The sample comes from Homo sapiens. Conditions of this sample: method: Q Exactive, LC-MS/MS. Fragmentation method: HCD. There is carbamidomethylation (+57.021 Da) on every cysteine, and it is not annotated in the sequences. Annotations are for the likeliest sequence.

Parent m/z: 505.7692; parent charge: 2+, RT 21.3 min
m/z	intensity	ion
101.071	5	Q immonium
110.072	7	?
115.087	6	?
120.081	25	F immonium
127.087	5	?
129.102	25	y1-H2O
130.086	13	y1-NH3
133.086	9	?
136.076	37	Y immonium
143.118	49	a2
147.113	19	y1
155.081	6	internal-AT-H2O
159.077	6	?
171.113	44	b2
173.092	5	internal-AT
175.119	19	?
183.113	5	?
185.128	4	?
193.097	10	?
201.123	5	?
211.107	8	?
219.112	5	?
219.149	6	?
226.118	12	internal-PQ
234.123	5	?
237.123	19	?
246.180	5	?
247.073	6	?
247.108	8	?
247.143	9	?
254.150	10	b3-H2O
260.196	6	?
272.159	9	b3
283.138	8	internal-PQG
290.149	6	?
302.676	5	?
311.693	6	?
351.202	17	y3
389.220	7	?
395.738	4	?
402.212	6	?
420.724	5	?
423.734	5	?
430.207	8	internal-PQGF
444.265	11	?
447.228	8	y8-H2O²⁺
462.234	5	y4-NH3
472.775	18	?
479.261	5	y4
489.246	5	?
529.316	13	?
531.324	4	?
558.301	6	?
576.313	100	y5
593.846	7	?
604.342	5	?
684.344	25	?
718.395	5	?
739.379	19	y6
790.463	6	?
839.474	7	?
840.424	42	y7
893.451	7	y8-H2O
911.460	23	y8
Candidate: VATYPQGFK
Estimated confidence: confident, 99%
Also possible: -
Formula: C48H71N11O13
Calculated monoisotopic mass: 1009.5233 Da
Matched intensity: 62%
Protein: Cytochrome P450 4F2 (CYP4F2, P78329)
Order not shown by the fragments: G7-F8